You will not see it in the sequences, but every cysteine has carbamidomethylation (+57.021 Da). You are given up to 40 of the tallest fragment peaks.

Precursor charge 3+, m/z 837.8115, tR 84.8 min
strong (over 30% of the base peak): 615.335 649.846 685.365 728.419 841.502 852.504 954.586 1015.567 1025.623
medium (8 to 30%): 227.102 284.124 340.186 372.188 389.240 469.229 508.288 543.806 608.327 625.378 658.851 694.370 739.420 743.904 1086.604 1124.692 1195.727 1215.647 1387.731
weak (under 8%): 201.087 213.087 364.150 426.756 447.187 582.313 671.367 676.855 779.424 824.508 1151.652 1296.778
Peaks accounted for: 389.24 -> y3 +LEK, 615.34 -> y5 +PE, 728.42 -> y6 +L, 841.50 -> y7 +L, 954.59 -> y8 +L, 1025.62 -> y9 +A, 1124.69 -> y10 +V, 1195.73 -> y11 +A, 1296.78 -> y12 +T, 625.38 -> b6, 739.42 -> b7 +N, 852.50 -> b8 +L, 426.76 -> b8++, 1015.57 -> b9 +Y, 508.29 -> b9++, 1086.60 -> b10 +A, 543.81 -> b10++, 1215.65 -> b11 +E, 608.33 -> b11++, 658.85 -> b12++ +T, 1387.73 -> b13 +A, 694.37 -> b13++, 743.90 -> b14++ +V, 779.42 -> b15++ +A, 649.85 -> b12-H2O++, 685.37 -> b13-H2O++, 824.51 -> a8, 201.09 -> internal AE, 227.10 -> internal PE, 340.19 -> internal LPE, 364.15 -> internal YAE, 469.23 -> internal PELE
Best match: AGQRIVNLYAETAVALLLPELEK (0.99)
Chemical formula: C114H191N29O34
Calculated mass: 2510.4108 Da
Precursor error: +0.7 ppm
Matched intensity: 92%
Neutral mass: 2510.413 Da

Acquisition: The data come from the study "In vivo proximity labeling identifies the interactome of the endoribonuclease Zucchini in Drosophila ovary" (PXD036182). The sample was sourced from Drosophila melanogaster. Conditions of this sample: material: ovary; genotype: transgenic Zucchini-TurboID; treatment: bait: Zucchini-TurboID; extract: streptavidin-enriched biotinylated peptides. Digestion: trypsin. Measured on Orbitrap Eclipse (HCD).